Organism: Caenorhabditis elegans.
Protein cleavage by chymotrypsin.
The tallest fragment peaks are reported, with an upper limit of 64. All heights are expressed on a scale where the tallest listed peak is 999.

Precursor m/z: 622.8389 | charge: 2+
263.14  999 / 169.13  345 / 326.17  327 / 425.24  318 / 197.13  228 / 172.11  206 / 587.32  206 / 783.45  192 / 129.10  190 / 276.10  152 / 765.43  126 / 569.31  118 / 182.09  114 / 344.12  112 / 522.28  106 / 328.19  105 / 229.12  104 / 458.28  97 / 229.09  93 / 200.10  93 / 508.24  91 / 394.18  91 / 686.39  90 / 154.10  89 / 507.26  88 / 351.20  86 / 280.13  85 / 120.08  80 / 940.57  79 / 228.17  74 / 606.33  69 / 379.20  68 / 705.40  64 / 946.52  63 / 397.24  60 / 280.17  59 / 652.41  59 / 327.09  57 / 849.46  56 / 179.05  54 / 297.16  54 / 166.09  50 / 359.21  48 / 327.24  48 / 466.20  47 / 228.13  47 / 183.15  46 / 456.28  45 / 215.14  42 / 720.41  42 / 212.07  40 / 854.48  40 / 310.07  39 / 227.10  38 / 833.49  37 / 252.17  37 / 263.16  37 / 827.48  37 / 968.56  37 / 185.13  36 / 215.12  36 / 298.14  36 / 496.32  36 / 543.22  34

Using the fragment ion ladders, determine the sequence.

The precursor m/z of 622.8389 at charge 2+ translates to a neutral mass of 1243.663 Da.

In the y series, reading runs from the C-terminus and begins at water plus a proton (19.018):
y1 166.09: +147.07 = F
y2 263.14: +97.05 = P
y3 394.18: +131.04 = M
y4 522.28: +128.10 = K
y6 720.41: +198.13 = perhaps V + V
y7 849.46: +129.05 = E
Taking the last y ion from MH+ leaves 395.21 = residues not identified by this step

b ladder, starting at 1.007 for a proton, read from the N-terminus:
b2 200.10: +199.09 = a gap that fits A + Q (order open)
b3 297.16: +97.06 = P

The complement of y 849.46 lies 99.06 from b 297.16: V

These singly charged ions give only part of the sequence: <gap 199.09>PVE<gap 198.13>KMPF.

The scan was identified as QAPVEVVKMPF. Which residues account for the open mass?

199.09 Da is QA, whose residues add up to 199.096.
198.13 Da is VV, whose residues add up to 198.137.
Peptide mass: 1243.663 Da (calculated).

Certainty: almost certain
Labelled peaks: y1+ 166.09; y2+ 263.14; y3+ 394.18; y4+ 522.28; y6+ 720.41; y7+ 849.46; b2+ 200.10; b3+ 297.16; b2-H2O+ 182.09; b3-NH3+ 280.13; b4-NH3+ 379.20; b5-H2O+ 507.26; b5-NH3+ 508.24; b6-H2O+ 606.33; b7-H2O+ 705.40; b8-H2O+ 833.49; a2+ 172.11; internal-PVE 326.17; internal-VVK 327.24; internal-VEV 328.19; internal-VKM 359.21; internal-PVEV 425.24; internal-EVVK 456.28; internal-VVKM 458.28; internal-PVEVVK 652.41; Imm-F 120.08